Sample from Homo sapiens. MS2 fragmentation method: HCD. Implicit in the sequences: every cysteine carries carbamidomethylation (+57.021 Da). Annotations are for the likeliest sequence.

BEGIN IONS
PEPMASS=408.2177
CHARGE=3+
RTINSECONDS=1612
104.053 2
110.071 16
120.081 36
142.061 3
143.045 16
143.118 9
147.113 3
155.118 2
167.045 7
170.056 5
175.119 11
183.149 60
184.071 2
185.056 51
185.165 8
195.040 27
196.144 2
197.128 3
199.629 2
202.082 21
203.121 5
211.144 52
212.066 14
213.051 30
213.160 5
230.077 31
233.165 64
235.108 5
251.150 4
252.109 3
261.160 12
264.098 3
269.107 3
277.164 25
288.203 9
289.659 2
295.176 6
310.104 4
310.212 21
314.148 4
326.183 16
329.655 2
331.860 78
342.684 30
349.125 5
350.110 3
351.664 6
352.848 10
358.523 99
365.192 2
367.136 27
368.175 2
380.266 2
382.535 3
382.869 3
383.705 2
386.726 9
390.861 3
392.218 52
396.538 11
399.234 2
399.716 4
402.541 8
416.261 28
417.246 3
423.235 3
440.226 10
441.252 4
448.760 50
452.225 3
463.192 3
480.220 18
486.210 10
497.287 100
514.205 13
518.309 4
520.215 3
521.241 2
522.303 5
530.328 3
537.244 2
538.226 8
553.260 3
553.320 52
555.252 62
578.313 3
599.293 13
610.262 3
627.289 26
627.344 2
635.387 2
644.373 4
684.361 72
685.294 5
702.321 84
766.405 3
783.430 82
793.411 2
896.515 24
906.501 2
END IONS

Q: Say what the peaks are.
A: 175.119 = y1+; 288.203 = y2+; 416.261 = y3+; 553.320 = y4+; 277.164 = y4++; 684.361 = y5+; 342.684 = y5++; 783.430 = y6+; 392.218 = y6++; 896.515 = y7+; 448.760 = y7++; 497.287 = y8++; 331.860 = y8+++; 230.077 = b2+; 399.234 = y3-NH3+; 766.405 = y6-NH3+; 383.705 = y6-NH3++; 212.066 = b2-H2O+; 213.051 = b2-NH3+; 310.104 = b3-NH3+; 202.082 = a2+; 402.541 = prec-NH3+++; 310.212 = internal PLV; 368.175 = internal VMH; 441.252 = internal PLVM; 578.313 = internal PLVMH; 104.053 = imm. M; 110.071 = imm. H

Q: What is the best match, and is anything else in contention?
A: DNPLVMHQLR 0.99